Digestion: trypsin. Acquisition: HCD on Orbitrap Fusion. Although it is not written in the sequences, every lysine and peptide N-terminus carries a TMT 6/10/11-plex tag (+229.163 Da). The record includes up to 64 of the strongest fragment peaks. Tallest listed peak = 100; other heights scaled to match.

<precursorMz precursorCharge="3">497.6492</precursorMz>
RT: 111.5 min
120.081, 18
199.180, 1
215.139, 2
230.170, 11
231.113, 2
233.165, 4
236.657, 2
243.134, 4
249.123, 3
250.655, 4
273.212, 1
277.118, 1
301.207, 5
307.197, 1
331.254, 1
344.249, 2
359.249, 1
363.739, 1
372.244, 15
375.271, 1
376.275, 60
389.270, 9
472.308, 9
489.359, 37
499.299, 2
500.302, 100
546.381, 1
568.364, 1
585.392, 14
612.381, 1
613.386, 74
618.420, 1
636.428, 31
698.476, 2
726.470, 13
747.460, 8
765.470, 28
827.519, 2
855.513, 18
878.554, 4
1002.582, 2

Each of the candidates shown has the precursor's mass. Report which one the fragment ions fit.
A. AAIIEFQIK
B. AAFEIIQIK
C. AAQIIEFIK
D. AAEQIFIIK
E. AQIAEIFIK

(C)

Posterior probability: 0.99
Peaks accounted for: 120.081: imm F, 215.139: IE-CO internal, 230.170: whole tag, 243.134: IE internal, 249.123: EF-CO internal, 273.212: a1, 277.118: EF internal, 301.207: b1, 344.249: a2, 359.249: y1-NH3, 372.244: b2, 376.275: y1, 472.308: a3, 489.359: y2, 500.302: b3, 585.392: a4, 613.386: b4, 618.420: y3-H2O, 636.428: y3, 698.476: a5, 726.470: b5, 747.460: y4-H2O, 765.470: y4, 827.519: a6, 855.513: b6, 878.554: y5, 1002.582: b7